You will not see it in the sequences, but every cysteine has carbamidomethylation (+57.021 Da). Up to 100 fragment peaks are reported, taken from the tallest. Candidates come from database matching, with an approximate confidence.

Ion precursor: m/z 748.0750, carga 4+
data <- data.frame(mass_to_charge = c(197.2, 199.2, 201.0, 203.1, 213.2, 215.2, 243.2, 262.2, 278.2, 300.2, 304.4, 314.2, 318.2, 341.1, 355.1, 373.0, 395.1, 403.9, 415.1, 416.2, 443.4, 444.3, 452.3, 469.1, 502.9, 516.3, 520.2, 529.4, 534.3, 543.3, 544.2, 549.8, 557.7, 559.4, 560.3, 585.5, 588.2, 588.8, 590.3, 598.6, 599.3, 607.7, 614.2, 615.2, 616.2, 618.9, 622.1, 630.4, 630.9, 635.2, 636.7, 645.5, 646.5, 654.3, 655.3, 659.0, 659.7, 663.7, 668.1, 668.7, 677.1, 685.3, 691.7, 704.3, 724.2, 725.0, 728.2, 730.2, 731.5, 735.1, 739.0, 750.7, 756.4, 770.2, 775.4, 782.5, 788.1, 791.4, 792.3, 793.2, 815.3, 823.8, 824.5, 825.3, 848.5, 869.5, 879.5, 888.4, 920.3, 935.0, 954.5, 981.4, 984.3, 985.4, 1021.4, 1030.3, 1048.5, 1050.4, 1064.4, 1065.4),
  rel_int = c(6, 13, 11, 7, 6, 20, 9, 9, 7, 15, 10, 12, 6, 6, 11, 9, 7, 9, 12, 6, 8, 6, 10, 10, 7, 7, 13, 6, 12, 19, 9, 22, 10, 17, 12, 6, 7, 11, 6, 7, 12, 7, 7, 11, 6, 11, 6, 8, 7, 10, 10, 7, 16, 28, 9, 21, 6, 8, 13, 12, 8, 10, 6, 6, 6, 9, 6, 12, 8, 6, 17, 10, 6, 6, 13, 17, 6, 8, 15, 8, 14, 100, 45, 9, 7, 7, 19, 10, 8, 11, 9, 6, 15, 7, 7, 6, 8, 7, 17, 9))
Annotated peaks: 278.2 = y2 | 355.1 = b3 | 415.1 = y3 | 469.1 = b4 | 543.3 = b10++ | 635.2 = b6-H2O | 677.1 = y5 | 725.0 = y12++ | 782.5 = b7 | 792.3 = y6 | 793.2 = y6 13C | 823.8 = y14++ | 869.5 = b8 | 888.4 = y15++ | 920.3 = y7 | 984.3 = b9 | 985.4 = b9 13C | 1021.4 = y8
Assignment: KPENPSESDTEEPTICGPTQDDFHMK
Posterior probability: 99%
Modified residues: only the fixed ones
Chemical formula: C124H189N33O49S2
Monoisotopic mass: 2988.2753 Da
Error: -1.5 ppm
Explained intensity: 25%
Bonds covered: 15 of 25
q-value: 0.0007
Precursor neutral mass: 2988.271 Da
Stretches of unproven order: K1-E3, P5-E7, P13-T14, I15-P18, D22-F23, M25-K26

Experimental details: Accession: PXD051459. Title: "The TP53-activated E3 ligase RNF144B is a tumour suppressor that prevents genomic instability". Source organism: Mus musculus. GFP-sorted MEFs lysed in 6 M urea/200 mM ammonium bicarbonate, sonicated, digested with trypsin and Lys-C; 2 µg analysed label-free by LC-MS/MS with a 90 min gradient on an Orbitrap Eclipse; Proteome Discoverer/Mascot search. Sample details: material: oncogene-expressing (E1A, HRas G12V) mouse embryonic fibroblasts; genotype: control shRNA (Renilla); medium: DMEM with 10% FBS. Proteolysis: trypsin. Precursors were fragmented using HCD; instrument: Orbitrap Eclipse. The fragment scans are low resolution (about ±0.5 m/z).